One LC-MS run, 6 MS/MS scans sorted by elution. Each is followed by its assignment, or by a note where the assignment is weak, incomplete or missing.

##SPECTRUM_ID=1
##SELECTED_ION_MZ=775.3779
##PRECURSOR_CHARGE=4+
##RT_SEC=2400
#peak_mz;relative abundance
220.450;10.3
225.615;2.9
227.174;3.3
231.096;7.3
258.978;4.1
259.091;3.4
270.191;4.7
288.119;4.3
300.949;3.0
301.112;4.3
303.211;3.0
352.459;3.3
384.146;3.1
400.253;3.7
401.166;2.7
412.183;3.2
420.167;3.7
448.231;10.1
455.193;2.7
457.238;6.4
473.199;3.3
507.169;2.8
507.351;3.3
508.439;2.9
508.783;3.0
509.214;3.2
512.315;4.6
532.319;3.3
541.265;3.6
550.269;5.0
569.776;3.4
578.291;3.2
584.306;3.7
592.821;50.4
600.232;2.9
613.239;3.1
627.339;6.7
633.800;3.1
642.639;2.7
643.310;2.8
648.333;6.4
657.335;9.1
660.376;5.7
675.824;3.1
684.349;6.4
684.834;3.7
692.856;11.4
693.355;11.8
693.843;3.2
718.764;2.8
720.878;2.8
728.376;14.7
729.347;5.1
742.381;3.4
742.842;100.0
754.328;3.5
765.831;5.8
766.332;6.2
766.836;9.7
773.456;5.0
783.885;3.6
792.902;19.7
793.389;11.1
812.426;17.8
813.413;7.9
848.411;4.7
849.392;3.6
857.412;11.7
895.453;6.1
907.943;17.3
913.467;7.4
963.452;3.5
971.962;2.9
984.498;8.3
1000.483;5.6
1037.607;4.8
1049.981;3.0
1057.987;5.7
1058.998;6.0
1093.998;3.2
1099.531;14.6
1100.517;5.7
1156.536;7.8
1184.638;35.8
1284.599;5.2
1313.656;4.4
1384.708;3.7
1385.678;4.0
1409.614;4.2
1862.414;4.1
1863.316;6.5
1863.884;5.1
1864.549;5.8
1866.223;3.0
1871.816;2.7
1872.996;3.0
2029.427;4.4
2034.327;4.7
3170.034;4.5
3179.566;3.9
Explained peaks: [(303.21, "y2 +KR"), (532.32, "y4 +TQ"), (660.38, "y5 +Q"), (773.46, "y6 +L"), (1184.64, "y10"), (592.82, "y10(2+)"), (1313.66, "y11 +E"), (657.34, "y11(2+)"), (1384.71, "y12 +A"), (692.86, "y12(2+)"), (728.38, "y13(2+) +A"), (792.90, "y14(2+) +E"), (857.41, "y15(2+) +E"), (907.94, "y16(2+) +T"), (971.96, "y17(2+) +Q"), (1000.48, "y18(2+) +G"), (1057.99, "y19(2+) +D"), (729.35, "y20(3+) +A"), (270.19, "b2 +IR"), (512.32, "b4 +LE"), (627.34, "b5 +D"), (812.43, "b7 +GQ"), (913.47, "b8 +T"), (457.24, "b8(2+)"), (984.50, "b9 +A"), (1099.53, "b10 +D"), (550.27, "b10(2+)"), (1156.54, "b11 +G"), (1284.60, "b12 +Q"), (1385.68, "b13 +T"), (584.31, "y10-NH3(2+)"), (648.33, "y11-H2O(2+)"), (684.35, "y12-NH3(2+)"), (783.89, "y14-H2O(2+)"), (848.41, "y15-H2O(2+)"), (963.45, "y17-NH3(2+)"), (895.45, "b8-H2O"), (448.23, "b8-H2O(2+)"), (541.27, "b10-H2O(2+)"), (569.78, "b11-H2O(2+)"), (633.80, "b12-H2O(2+)"), (684.83, "b13-NH3(2+)"), (849.39, "b16-NH3(2+)"), (231.10, "int TE"), (259.09, "int EE"), (288.12, "int TAD"), (301.11, "int DGQ"), (401.17, "int EEAA"), (412.18, "int PGEQ"), (693.36, "y12(2+) 13C")]
Peptide: IRLEDGQTADGQTEEAAEPGEQLQTQKR - 99%
Precursor error: -2.8 ppm

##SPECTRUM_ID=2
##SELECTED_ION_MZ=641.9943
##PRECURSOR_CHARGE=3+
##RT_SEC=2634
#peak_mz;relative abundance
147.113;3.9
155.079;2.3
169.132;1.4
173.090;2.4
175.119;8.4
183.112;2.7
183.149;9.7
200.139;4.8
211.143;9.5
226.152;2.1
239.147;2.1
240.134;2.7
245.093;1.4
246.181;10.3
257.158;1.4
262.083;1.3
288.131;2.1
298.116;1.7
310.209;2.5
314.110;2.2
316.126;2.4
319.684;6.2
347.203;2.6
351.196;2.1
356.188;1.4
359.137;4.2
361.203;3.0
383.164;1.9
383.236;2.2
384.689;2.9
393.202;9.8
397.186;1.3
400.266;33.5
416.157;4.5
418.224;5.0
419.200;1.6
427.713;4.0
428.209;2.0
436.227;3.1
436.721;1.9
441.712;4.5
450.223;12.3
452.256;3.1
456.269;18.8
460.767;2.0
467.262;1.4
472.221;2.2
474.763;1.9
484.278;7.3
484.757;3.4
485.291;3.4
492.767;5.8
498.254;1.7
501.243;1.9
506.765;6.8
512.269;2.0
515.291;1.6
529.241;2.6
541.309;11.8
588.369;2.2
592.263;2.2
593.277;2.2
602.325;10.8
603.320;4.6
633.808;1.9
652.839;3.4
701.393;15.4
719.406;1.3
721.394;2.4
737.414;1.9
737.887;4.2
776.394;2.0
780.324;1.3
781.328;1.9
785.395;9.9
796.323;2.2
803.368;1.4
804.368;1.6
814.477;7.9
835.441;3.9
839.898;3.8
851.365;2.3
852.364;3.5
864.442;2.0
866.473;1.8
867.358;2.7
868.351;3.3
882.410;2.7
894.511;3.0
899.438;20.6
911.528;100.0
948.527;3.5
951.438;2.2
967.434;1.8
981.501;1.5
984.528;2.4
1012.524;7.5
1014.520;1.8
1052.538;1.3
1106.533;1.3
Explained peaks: [(147.11, "y1 +K"), (246.18, "y2 +V"), (361.20, "y3 +D"), (588.37, "y5 +VK"), (719.41, "y6 +M"), (866.47, "y7 +F"), (981.50, "y8 +D"), (1052.54, "y9 +A"), (383.16, "b4"), (436.72, "b8(2+)"), (839.90, "b15(2+)"), (701.39, "y6-H2O"), (351.20, "y6-H2O(2+)"), (427.71, "b8-H2O(2+)")]
Peptide: TSGHVDKFADFMVKDVK - 90%
Precursor error: +2.6 ppm

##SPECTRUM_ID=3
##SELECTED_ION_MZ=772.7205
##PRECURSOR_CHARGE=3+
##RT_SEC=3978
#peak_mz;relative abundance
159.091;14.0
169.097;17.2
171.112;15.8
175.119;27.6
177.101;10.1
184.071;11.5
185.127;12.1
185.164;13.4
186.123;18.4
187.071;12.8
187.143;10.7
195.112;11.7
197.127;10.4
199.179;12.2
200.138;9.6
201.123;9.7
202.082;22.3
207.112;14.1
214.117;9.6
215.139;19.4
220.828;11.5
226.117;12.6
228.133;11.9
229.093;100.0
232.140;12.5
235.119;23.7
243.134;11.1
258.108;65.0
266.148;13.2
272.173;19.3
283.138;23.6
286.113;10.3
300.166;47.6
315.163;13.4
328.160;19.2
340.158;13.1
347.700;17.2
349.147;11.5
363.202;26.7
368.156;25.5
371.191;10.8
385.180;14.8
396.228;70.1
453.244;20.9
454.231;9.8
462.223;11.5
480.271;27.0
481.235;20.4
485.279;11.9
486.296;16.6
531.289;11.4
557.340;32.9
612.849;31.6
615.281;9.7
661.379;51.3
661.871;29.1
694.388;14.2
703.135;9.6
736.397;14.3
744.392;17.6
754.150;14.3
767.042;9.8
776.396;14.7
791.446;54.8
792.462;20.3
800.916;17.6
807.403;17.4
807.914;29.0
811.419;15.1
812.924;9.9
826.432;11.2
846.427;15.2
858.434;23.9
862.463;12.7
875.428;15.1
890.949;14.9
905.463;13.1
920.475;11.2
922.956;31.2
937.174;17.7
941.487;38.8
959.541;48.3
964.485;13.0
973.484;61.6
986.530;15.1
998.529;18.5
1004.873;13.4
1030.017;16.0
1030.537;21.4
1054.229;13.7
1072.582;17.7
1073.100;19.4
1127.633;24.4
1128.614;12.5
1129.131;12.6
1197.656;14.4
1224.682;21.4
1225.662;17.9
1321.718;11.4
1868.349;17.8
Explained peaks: [(175.12, "y1 +R"), (272.17, "y2 +P"), (875.43, "y7"), (736.40, "y12(2+)"), (800.92, "y13(2+) +E"), (858.43, "y14(2+) +D"), (922.96, "y15(2+) +E"), (973.48, "y16(2+) +T"), (1030.02, "y17(2+) +L"), (258.11, "b3 +AGE"), (371.19, "b4 +L"), (615.28, "b11(2+)"), (1225.66, "y10-H2O"), (826.43, "y14-CH4SO(2+)"), (964.49, "y16-H2O(2+)"), (454.23, "b5-H2O"), (767.04, "precursor-NH3(3+)")]
Peptide: AGELTEDEVERVITIM(ox)QNPR - 99%
Precursor error: -1.3 ppm
Likely also present: GGNVGINSFGFGGSNVHIILRPNTQPPPAPAPHATLPR, charge 5, m/z 772.41; its peaks: b3 229.09, b4 328.16, b5 385.18, y4 486.30, y5 557.34, y7 791.45, y9 959.54, y12 1224.68

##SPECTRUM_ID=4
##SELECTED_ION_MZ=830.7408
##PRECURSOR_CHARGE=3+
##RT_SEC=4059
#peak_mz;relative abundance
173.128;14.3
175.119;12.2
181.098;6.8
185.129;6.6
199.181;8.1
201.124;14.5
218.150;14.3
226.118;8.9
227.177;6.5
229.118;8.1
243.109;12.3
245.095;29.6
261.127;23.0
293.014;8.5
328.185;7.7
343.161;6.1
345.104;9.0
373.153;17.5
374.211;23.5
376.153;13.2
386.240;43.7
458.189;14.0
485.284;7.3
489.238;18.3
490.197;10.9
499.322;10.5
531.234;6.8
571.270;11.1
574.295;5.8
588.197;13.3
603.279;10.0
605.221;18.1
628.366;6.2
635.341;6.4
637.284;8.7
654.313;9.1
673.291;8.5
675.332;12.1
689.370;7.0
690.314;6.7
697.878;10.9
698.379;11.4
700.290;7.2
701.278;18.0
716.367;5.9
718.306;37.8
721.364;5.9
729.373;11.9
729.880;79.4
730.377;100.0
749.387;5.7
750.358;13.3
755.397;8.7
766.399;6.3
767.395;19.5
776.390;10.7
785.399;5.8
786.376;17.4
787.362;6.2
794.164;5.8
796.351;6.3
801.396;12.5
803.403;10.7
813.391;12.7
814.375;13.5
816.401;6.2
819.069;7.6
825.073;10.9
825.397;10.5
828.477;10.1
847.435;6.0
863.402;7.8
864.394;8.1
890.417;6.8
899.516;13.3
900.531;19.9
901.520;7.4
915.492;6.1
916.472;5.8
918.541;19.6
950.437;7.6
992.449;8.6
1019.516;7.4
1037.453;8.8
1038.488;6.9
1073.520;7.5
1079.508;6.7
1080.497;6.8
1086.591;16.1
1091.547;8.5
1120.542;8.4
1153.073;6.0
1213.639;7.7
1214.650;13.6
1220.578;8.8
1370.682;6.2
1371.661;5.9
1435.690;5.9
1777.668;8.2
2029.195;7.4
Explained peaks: [(864.39, "y6"), (992.45, "y7 +Q"), (1120.54, "y8 +K"), (755.40, "b6"), (1370.68, "b12"), (1079.51, "b18(2+)"), (1038.49, "y17-NH3(2+)"), (825.07, "precursor-NH3(3+)")]
Peptide: LRQELDEANSTIKQWEESWK - 90%
Precursor error: -7.3 ppm

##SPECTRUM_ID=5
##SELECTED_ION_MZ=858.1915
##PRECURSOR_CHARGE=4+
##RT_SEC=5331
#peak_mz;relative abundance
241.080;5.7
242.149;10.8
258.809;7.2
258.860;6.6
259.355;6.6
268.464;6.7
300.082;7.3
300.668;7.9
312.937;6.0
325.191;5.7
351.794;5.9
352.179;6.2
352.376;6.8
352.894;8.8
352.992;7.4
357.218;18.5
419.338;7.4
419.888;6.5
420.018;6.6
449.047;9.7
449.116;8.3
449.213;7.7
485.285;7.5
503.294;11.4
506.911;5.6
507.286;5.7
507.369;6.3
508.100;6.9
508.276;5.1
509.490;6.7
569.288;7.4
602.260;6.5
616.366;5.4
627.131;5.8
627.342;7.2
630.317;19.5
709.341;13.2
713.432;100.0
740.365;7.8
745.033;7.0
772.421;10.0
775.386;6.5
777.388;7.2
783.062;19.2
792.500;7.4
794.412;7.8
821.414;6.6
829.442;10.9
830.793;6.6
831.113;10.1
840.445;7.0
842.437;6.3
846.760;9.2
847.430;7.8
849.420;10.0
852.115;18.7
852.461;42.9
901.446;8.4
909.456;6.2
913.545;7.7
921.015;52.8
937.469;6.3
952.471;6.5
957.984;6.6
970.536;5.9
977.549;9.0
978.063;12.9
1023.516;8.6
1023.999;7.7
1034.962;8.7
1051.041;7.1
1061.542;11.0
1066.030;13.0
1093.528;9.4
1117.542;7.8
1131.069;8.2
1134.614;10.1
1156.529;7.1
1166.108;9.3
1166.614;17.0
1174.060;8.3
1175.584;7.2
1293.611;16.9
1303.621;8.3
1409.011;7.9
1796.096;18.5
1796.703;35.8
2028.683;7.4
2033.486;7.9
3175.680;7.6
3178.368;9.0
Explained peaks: [(503.29, "y5"), (616.37, "y6 +I"), (713.43, "y7 +P"), (357.22, "y7(2+)"), (913.55, "y9 +SI"), (1293.61, "b11"), (740.37, "b12(2+) +W"), (1066.03, "b18(2+)"), (485.29, "y5-H2O"), (952.47, "b16-NH3(2+)")]
Peptide: RELLM(ox)GIFEMGWEKPSPIQEESIPIALSGR - 30% / RELLMGIFEM(ox)GWEKPSPIQEESIPIALSGR - 30% / none of these - 40%
These differ only in where the modification sits.

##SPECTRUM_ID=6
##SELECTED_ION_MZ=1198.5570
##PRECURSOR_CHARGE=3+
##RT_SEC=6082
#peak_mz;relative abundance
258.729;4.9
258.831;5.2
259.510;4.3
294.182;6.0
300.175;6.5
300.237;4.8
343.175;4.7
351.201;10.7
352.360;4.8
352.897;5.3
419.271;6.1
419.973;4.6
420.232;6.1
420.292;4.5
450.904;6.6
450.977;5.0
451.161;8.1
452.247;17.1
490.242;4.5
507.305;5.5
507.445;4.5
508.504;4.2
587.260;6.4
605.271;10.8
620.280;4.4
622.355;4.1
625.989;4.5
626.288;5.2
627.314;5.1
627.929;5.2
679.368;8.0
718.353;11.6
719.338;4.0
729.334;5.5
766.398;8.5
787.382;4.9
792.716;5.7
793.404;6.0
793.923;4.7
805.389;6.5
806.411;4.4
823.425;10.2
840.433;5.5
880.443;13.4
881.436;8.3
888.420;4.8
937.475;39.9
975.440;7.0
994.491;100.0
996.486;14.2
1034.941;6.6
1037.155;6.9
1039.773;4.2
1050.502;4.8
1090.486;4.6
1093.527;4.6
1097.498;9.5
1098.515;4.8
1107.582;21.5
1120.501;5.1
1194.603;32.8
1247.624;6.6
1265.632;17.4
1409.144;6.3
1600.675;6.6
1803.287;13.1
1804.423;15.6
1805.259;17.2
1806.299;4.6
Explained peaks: [(294.18, "y2 +FK"), (351.20, "y3 +G"), (452.25, "y4 +T"), (622.36, "y6 +GL"), (679.37, "y7 +G"), (766.40, "y8 +S"), (823.43, "y9 +G"), (880.44, "y10 +G"), (937.48, "y11 +G"), (994.49, "y12 +G"), (1107.58, "y13 +L"), (1194.60, "y14 +S"), (1265.63, "y15 +A"), (343.18, "b3 +VGW"), (490.24, "b4 +F"), (605.27, "b5 +D"), (718.35, "b6 +L"), (805.39, "b7 +S"), (1050.50, "b10 +TSG"), (1600.68, "b15"), (806.41, "y9-NH3"), (1247.62, "y15-H2O"), (587.26, "b5-H2O"), (787.38, "b7-H2O"), (888.42, "b8-H2O"), (975.44, "b9-H2O")]
Peptide: VGWFDLSTSGSSFDNGPSSASELASLGGGGSGGLTGFK - 99%
Precursor error: -2.8 ppm

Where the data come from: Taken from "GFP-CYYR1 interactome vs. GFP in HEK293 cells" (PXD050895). The sample analysed here came from Homo sapiens. Sample conditions: strain: HEK293; material: cell lysate; extract: GFP-Trap affinity pull-down. The peptides result from digestion with trypsin. Fragment spectra were generated by HCD and measured on Q Exactive HF-X.